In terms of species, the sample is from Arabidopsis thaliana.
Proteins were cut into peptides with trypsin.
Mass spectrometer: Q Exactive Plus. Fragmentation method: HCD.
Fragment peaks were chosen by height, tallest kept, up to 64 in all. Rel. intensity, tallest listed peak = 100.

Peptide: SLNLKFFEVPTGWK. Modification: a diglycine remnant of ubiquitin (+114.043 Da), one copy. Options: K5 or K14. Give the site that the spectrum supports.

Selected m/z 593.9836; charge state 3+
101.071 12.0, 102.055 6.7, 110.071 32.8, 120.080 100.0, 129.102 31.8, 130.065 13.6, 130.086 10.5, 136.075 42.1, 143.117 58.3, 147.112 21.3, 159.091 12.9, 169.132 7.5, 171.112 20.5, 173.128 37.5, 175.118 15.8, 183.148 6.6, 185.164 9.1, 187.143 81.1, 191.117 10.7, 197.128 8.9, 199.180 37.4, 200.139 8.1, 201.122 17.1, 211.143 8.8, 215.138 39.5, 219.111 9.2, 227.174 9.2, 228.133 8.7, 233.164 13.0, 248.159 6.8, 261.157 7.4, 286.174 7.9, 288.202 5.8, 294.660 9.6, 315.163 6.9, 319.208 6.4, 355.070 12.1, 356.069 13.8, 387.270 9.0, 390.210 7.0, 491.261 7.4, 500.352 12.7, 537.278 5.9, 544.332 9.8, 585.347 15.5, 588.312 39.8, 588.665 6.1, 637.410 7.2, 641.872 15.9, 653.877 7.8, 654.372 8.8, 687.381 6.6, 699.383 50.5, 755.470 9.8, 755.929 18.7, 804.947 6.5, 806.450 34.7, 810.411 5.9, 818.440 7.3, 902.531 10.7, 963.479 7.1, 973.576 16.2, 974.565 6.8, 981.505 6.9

Take y1 at 147.112, y5^2+ at 294.660 and y4 at 491.261: this evidence fits K5 and not K14. The answer is K5, corresponding to SLNLK(gg)FFEVPTGWK.

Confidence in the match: 99%
Peak identities:
| m/z | ion |
|---|---|
| 147.112 | y1 |
| 390.210 | y3 |
| 491.261 | y4 |
| 588.312 | y5 |
| 294.660 | y5^2+ |
| 687.381 | y6 |
| 963.479 | y8 |
| 201.122 | b2 |
| 315.163 | b3 |
| 129.102 | y1-18 |
| 130.086 | y1-17 |
| 173.128 | a2 |
| 537.278 | internal K(gg)FF |
| 102.055 | imm. E |
| 120.080 | imm. F |
| 159.091 | imm. W |